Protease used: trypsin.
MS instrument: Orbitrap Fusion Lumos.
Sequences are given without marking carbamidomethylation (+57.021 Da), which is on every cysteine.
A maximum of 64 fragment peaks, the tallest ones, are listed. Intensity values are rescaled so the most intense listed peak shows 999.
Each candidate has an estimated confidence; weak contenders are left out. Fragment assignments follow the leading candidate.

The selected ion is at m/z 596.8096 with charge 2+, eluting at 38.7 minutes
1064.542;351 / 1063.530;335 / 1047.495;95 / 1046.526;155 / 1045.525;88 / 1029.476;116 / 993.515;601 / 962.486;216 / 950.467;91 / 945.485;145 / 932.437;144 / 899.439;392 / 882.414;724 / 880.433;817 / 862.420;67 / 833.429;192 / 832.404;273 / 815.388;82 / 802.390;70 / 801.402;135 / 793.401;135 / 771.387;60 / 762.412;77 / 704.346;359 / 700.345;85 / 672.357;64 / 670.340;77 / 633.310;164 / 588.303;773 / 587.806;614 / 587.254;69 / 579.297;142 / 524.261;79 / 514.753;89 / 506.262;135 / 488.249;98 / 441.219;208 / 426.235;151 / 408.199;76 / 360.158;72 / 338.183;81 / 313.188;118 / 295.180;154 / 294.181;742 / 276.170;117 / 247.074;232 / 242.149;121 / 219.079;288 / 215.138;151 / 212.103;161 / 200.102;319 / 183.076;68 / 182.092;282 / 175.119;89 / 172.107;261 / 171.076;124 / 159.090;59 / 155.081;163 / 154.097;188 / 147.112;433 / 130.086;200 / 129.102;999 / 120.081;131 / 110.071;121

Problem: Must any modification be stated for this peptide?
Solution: No, there is none to report.

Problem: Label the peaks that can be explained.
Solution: 147.112 is y1+ +K, 294.181 is y2+ +F, 506.262 is y4+ +PD, 793.401 is y6+ +MR, 880.433 is y7+ +S, 993.515 is y8+ +I, 1064.542 is y9+ +A, 200.102 is b2+ +QA, 313.188 is b3+ +I, 899.439 is b8+, 129.102 is y1-H2O+, 130.086 is y1-NH3+, 276.170 is y2-H2O+, 488.249 is y4-H2O+, 862.420 is y7-H2O+, 524.261 is y9-NH3++, 182.092 is b2-H2O+, 183.076 is b2-NH3+, 295.180 is b3-H2O+, 670.340 is b6-NH3+, 882.414 is b8-NH3+, 441.219 is b8-H2O++, 1029.476 is b9-NH3+, 514.753 is b9-H2O++, 172.107 is a2+, 587.806 is precursor-H2O++, 588.303 is precursor-NH3++, 219.079 is SM internal, 360.158 is PDF internal, 120.081 is imm(F)

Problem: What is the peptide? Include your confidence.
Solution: QAISMRPDFK - 0.99

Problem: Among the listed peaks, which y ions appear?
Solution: y1, y2, y4, y6, y7, y8 and y9.

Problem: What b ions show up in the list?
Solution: b2, b3 and b8.

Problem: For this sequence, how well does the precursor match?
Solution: The error is -2.0 ppm, given a calculated m/z of 596.8108.

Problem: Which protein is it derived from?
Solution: Protein O-mannosyl-transferase TMTC3 (TMTC3, Q6ZXV5), residues 554 to 563.